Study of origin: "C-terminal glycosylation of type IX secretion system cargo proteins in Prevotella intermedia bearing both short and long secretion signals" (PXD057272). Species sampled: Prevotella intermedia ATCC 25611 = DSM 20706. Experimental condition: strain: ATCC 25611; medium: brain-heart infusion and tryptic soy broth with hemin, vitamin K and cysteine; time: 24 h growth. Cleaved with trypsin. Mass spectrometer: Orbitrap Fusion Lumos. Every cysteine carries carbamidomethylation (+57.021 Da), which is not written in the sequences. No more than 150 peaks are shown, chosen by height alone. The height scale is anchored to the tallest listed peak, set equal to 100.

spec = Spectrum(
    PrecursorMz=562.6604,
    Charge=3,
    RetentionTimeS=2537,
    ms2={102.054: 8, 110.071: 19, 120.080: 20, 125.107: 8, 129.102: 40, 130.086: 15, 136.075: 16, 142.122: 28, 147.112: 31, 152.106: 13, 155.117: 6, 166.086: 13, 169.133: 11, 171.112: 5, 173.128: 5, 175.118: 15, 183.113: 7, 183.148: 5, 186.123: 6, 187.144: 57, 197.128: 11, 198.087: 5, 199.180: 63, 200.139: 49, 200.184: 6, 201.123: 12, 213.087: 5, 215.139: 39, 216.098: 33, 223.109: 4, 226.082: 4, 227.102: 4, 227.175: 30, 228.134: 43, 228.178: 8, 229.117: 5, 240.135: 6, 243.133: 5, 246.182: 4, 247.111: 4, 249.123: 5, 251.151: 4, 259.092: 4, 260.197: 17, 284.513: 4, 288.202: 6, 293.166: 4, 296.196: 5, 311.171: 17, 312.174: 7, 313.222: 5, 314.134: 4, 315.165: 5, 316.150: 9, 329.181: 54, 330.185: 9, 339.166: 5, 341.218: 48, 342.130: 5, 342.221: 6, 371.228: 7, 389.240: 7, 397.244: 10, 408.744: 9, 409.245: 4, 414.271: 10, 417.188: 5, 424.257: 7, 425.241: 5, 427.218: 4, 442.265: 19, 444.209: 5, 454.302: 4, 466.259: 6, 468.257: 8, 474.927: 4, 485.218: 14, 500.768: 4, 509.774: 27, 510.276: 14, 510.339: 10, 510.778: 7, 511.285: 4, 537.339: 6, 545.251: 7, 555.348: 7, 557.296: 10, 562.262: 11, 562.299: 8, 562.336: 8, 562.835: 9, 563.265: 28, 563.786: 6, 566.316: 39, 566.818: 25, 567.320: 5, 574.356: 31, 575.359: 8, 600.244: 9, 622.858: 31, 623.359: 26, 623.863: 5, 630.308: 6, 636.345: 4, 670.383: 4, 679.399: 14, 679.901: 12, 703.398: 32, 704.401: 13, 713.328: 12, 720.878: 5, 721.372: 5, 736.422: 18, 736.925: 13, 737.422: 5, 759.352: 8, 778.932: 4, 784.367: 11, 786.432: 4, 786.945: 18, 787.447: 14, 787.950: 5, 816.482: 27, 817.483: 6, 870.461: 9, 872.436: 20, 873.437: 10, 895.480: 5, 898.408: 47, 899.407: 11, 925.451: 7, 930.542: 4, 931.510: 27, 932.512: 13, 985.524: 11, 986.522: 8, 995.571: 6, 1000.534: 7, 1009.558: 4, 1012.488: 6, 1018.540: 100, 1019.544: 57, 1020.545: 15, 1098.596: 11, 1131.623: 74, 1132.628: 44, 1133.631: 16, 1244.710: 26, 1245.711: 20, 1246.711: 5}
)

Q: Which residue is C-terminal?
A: It is lysine (K).

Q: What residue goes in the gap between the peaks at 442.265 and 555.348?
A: The observed gap, 113.083, agrees with the residue mass of leucine or isoleucine (L/I), 113.084.

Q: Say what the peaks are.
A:
y1: 147.112
y2: 260.197
y3: 389.240
y5: 574.356
y6: 703.398
y7: 816.482
y7++: 408.744
y8: 931.510
y8++: 466.259
y9: 1018.540
y9++: 509.774
y10: 1131.623
y10++: 566.316
y11: 1244.710
y11++: 622.858
y12++: 679.399
y13++: 736.422
y14++: 786.945
b2: 215.139
b3: 329.181
b4: 442.265
b5: 555.348
y1-H2O: 129.102
y1-NH3: 130.086
y3-H2O: 371.228
y9-H2O: 1000.534
y9-H2O++: 500.768
b2-H2O: 197.128
b3-H2O: 311.171
b4-H2O: 424.257
b4-NH3: 425.241
b5-H2O: 537.339
a2: 187.144
a4: 414.271
internal LS-CO: 173.128
internal LS-H2O: 183.113
internal GK: 186.123
internal TN-H2O: 198.087
internal LL-CO: 199.180
internal NL-CO: 200.139
internal LS: 201.123
internal TN: 216.098
internal LL: 227.175
internal NL: 228.134
internal DI: 229.117
internal IE: 243.133
internal EGK: 315.165
internal LSD: 316.150
internal NLL: 341.218
internal EGKE: 444.209
internal NLLL: 454.302
Imm-E: 102.054
internal LL-CO iso1: 200.184
internal LL iso1: 228.178
b3-H2O iso1: 312.174
b3 iso1: 330.185
internal NLL iso1: 342.221
y7++ iso1: 409.245
y9++ iso1: 510.276
y9++ iso2: 510.778
y10++ iso1: 566.818
y10++ iso2: 567.320
y5 iso1: 575.359
y11++ iso1: 623.359
y11++ iso2: 623.863
y12++ iso1: 679.901
y6 iso1: 704.401
y13++ iso1: 736.925
y13++ iso2: 737.422
y14++ iso1: 787.447
y14++ iso2: 787.950
y7 iso1: 817.483
y8 iso1: 932.512
y9 iso1: 1019.544
y9 iso2: 1020.545
y10 iso1: 1132.628
y10 iso2: 1133.631
y11 iso1: 1245.711
y11 iso2: 1246.711

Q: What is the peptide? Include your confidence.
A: LTNLLLSDIEGKEIK, probability 99%